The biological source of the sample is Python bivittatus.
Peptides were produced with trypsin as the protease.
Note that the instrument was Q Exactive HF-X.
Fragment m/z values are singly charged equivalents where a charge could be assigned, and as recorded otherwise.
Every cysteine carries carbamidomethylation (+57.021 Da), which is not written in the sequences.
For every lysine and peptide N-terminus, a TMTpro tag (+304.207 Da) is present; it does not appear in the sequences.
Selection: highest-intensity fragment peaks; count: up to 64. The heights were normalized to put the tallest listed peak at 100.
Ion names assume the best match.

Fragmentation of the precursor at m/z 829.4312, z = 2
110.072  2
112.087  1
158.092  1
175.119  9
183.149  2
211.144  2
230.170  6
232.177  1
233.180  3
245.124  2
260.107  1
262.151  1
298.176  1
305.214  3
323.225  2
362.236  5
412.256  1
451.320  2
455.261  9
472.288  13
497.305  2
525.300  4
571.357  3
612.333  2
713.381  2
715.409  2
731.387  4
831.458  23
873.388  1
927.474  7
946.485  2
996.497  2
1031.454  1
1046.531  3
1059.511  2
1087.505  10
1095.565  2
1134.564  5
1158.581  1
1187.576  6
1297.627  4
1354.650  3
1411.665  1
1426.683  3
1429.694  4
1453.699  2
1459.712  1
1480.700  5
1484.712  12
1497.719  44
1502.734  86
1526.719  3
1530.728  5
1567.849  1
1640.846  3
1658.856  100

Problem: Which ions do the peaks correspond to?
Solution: 175.119 (y(1) +R), 262.151 (y(2) +S), 472.288 (y(4) +PL), 571.357 (y(5) +V), 731.387 (y(6) +C), 1046.531 (y(9) +TDV), 362.236 (b(1) +G), 525.300 (b(2) +Y), 612.333 (b(3) +S), 713.381 (b(4) +T), 927.474 (b(6) +DV), 1087.505 (b(7) +C), 158.092 (y(1)-17), 245.124 (y(2)-17), 455.261 (y(4)-17), 497.305 (a(2)), 1059.511 (a(7)), 112.087 (immonium R-17), 305.214 (whole tag)

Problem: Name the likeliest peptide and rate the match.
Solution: GYSTDVCVPLSR
Confidence in the match: 99%

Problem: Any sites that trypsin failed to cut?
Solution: None present.